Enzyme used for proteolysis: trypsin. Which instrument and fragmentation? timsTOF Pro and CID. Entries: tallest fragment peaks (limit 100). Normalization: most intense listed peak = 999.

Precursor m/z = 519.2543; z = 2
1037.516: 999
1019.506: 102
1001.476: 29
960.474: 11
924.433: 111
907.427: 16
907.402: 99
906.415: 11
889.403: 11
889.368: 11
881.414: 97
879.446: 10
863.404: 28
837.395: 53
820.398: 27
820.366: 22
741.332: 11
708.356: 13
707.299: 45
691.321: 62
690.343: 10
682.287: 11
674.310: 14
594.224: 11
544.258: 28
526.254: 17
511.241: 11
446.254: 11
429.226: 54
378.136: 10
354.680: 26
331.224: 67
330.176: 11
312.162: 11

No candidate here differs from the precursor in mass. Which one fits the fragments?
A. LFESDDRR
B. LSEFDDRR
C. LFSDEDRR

Answer: B
How many b and y ions match? 5 for A, 8 for B and 5 for C.

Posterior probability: 99%
What each peak is: 312.162 b3-H2O; 330.176 b3; 331.224 y2; 354.680 y5++; 378.136 int. FDD; 429.226 y3-NH3; 446.254 y3; 544.258 y4-NH3; 690.343 y5-H2O; 691.321 y5-NH3; 707.299 b6; 708.356 y5; 820.366 y6-NH3; 837.395 y6; 863.404 b7; 906.415 y7-H2O; 907.402 y7-NH3; 924.433 y7; 1037.516 precursor